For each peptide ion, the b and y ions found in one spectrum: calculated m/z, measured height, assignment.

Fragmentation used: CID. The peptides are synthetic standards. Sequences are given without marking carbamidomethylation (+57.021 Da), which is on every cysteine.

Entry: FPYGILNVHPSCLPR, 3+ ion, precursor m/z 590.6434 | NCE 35
245.128 : 13 "b2"
365.189 : 26 "y6^2"
408.192 : 9 "b3"
433.719 : 13 "y7^2"
465.213 : 4 "b4"
483.253 : 2 "y8^2"
521.279 : 15 "b9^2"
540.274 : 15 "y9^2"
545.286 : 9 "y4"
569.806 : 2 "b10^2"
578.297 : 9 "b5"
596.816 : 19 "y10^2"
632.318 : 9 "y5"
653.358 : 13 "y11^2"
681.869 : 68 "y12^2"
691.381 : 2 "b6"
729.371 : 87 "y6"
763.401 : 100 "y13^2"
798.406 : 4 "b14^2"
805.424 : 4 "b7"
811.927 : 32 "y14^2"
866.430 : 15 "y7"
904.493 : 13 "b8"
1041.552 : 9 "b9"

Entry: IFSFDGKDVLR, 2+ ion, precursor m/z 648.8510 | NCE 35
261.160 : 11 "b2"
288.203 : 3 "y2"
344.211 : 4 "y6^2"
348.192 : 8 "b3"
387.271 : 24 "y3"
401.725 : 4 "y7^2"
475.259 : 12 "y8^2"
502.298 : 17 "y4"
505.253 : 1 "b9^2"
518.775 : 100 "y9^2"
592.309 : 67 "y10^2"
610.287 : 8 "b5"
630.393 : 18 "y5"
667.309 : 1 "b6"
687.415 : 38 "y6"
795.404 : 5 "b7"
802.442 : 32 "y7"
910.430 : 16 "b8"
949.510 : 17 "y8"
1009.499 : 4 "b9"
1036.542 : 61 "y9"
1122.583 : 5 "b10"
1183.611 : 1 "y10"

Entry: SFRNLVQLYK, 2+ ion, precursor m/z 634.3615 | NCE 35
310.176 : 34 "y2"
359.206 : 2 "b6^2"
391.209 : 6 "b3"
423.260 : 28 "y3"
479.777 : 12 "b8^2"
505.252 : 5 "b4"
517.311 : 2 "y8^2"
551.319 : 17 "y4"
561.309 : 4 "b9^2"
590.846 : 5 "y9^2"
618.336 : 11 "b5"
650.387 : 7 "y5"
717.404 : 42 "b6"
763.471 : 4 "y6"
845.463 : 58 "b7"
877.514 : 10 "y7"
958.547 : 100 "b8"
1033.615 : 1 "y8"
1121.610 : 58 "b9"

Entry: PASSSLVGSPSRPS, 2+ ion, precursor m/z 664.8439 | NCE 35
203.103 : 4 "y2"
256.129 : 4 "b3"
343.161 : 3 "b4"
359.204 : 2 "y3"
430.193 : 5 "b5"
446.236 : 3 "y4"
450.251 : 2 "y9^2"
493.767 : 1 "y10^2"
537.283 : 3 "y11^2"
543.289 : 70 "y5"
563.796 : 28 "b12^2"
580.799 : 3 "y12^2"
612.323 : 8 "b13^2"
616.318 : 6 "y13^2"
630.321 : 32 "y6"
642.346 : 53 "b7"
687.342 : 100 "y7"
699.367 : 7 "b8"
786.410 : 62 "y8"
883.452 : 3 "b10"
899.495 : 11 "y9"
970.484 : 2 "b11"
986.527 : 11 "y10"
1073.559 : 5 "y11"
1126.585 : 18 "b12"
1160.591 : 12 "y12"
1231.628 : 2 "y13"

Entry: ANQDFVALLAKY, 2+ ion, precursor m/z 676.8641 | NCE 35
310.176 : 39 "y2"
314.146 : 4 "b3"
381.213 : 46 "y3"
389.247 : 2 "y7^2"
429.173 : 8 "b4"
462.781 : 2 "y8^2"
494.297 : 56 "y4"
520.295 : 2 "y9^2"
576.241 : 24 "b5"
584.324 : 35 "y10^2"
586.327 : 17 "b11^2"
607.381 : 34 "y5"
641.346 : 35 "y11^2"
746.347 : 15 "b7"
777.487 : 19 "y7"
859.431 : 50 "b8"
924.555 : 16 "y8"
972.515 : 63 "b9"
1039.582 : 21 "y9"
1043.552 : 100 "b10"
1167.641 : 14 "y10"
1171.647 : 14 "b11"

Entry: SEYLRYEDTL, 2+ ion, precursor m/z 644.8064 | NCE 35
217.082 : 12 "b2"
233.150 : 5 "y2"
348.177 : 6 "y3"
380.145 : 13 "b3"
398.695 : 3 "y6^2"
471.222 : 4 "b7^2"
477.219 : 3 "y4"
493.229 : 5 "b4"
528.735 : 4 "b8^2"
536.769 : 18 "y8^2"
579.259 : 100 "b9^2"
649.330 : 18 "b5"
796.384 : 16 "y6"
812.394 : 10 "b6"
909.468 : 11 "y7"
941.436 : 39 "b7"
1056.463 : 22 "b8"
1072.531 : 19 "y8"
1157.511 : 12 "b9"

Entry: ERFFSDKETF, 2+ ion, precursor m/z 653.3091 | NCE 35
267.134 : 20 "y2"
286.151 : 8 "b2"
396.177 : 3 "y3"
433.219 : 5 "b3"
455.725 : 9 "b7^2"
520.246 : 63 "b8^2"
524.271 : 24 "y4"
570.770 : 100 "b9^2"
580.288 : 60 "b4"
588.788 : 58 "y9^2"
639.298 : 4 "y5"
667.320 : 12 "b5"
726.330 : 7 "y6"
782.347 : 69 "b6"
873.399 : 2 "y7"
910.442 : 54 "b7"
1020.467 : 6 "y8"
1039.484 : 35 "b8"

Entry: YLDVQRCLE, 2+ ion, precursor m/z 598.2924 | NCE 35
261.145 : 8 "y2"
277.155 : 30 "b2"
388.208 : 3 "b6^2"
392.182 : 41 "b3"
421.175 : 8 "y3"
460.219 : 9 "y7^2"
468.224 : 35 "b7^2"
491.250 : 17 "b4"
516.761 : 9 "y8^2"
524.766 : 95 "b8^2"
577.276 : 37 "y4"
619.309 : 11 "b5"
705.335 : 58 "y5"
775.410 : 18 "b6"
804.403 : 27 "y6"
919.430 : 100 "y7"
935.440 : 22 "b7"
1032.514 : 4 "y8"
1048.524 : 25 "b8"

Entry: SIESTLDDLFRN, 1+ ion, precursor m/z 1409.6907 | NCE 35
417.198 : 2 "b4"
518.246 : 1 "b5"
549.314 : 77 "y4"
664.341 : 97 "y5"
746.357 : 4 "b7"
779.368 : 7 "y6"
861.384 : 9 "b8"
892.452 : 5 "y7"
974.468 : 4 "b9"
993.500 : 7 "y8"
1080.532 : 88 "y9"
1209.575 : 8 "y10"
1277.637 : 100 "b11"
1322.659 : 6 "y11"

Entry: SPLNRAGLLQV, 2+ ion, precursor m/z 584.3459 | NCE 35
185.092 : 1 "b2"
246.145 : 10 "y2"
298.176 : 2 "b3"
359.229 : 8 "y3"
405.235 : 2 "b8^2"
412.219 : 5 "b4"
461.777 : 11 "b9^2"
472.313 : 2 "y4"
492.303 : 6 "y9^2"
525.806 : 100 "b10^2"
529.334 : 4 "y5"
540.830 : 9 "y10^2"
568.320 : 14 "b5"
600.372 : 5 "y6"
639.357 : 11 "b6"
696.379 : 7 "b7"
756.473 : 4 "y7"
809.463 : 31 "b8"
870.516 : 10 "y8"
922.547 : 48 "b9"
983.600 : 6 "y9"
1050.605 : 2 "b10"

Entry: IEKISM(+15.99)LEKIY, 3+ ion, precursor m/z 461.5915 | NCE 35
182.081 : 10 "y1"
186.118 : 3 "b3^2"
242.660 : 3 "b4^2"
243.134 : 19 "b2"
295.165 : 6 "y2"
333.197 : 6 "y5^2"
359.694 : 5 "b6^2"
371.229 : 14 "b3"
406.715 : 6 "y6^2"
416.236 : 6 "b7^2"
423.260 : 8 "y3"
450.231 : 9 "y7^2"
480.757 : 14 "b8^2"
484.313 : 8 "b4"
506.773 : 4 "y8^2"
544.805 : 29 "b9^2"
552.303 : 13 "y4"
570.820 : 94 "y9^2"
571.345 : 91 "b5"
601.347 : 20 "b10^2"
635.342 : 100 "y10^2"
665.387 : 11 "y5"
718.380 : 6 "b6"
831.464 : 3 "b7"
899.454 : 3 "y7"
960.507 : 4 "b8"

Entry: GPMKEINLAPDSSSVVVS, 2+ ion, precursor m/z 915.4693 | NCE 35
414.217 : 2 "b4"
526.284 : 1 "b10^2"
543.260 : 2 "b5"
627.313 : 3 "b12^2"
656.344 : 10 "b6"
664.351 : 4 "y7"
670.829 : 2 "b13^2"
714.345 : 6 "b14^2"
763.880 : 9 "b15^2"
770.387 : 14 "b7"
772.912 : 2 "y15^2"
779.378 : 1 "y8"
813.414 : 32 "b16^2"
838.432 : 2 "y16^2"
862.948 : 58 "b17^2"
876.431 : 78 "y9"
883.471 : 66 "b8"
886.959 : 6 "y17^2"
947.468 : 34 "y10"
954.508 : 100 "b9"
1051.560 : 2 "b10"
1060.552 : 5 "y11"
1166.587 : 7 "b11"
1174.595 : 10 "y12"
1253.620 : 2 "b12"
1287.679 : 1 "y13"
1340.651 : 3 "b13"
1427.683 : 3 "b14"
1526.752 : 5 "b15"

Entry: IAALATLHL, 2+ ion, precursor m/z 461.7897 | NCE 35
185.128 : 38 "b2"
242.150 : 9 "y4^2"
256.166 : 30 "b3"
269.161 : 9 "y2"
334.211 : 2 "y6^2"
369.250 : 40 "b4"
382.245 : 19 "y3"
396.242 : 32 "b8^2"
405.248 : 36 "y8^2"
440.287 : 32 "b5"
483.293 : 31 "y4"
541.334 : 5 "b6"
554.330 : 68 "y5"
654.419 : 2 "b7"
667.414 : 24 "y6"
738.451 : 100 "y7"
791.477 : 7 "b8"
809.488 : 9 "y8"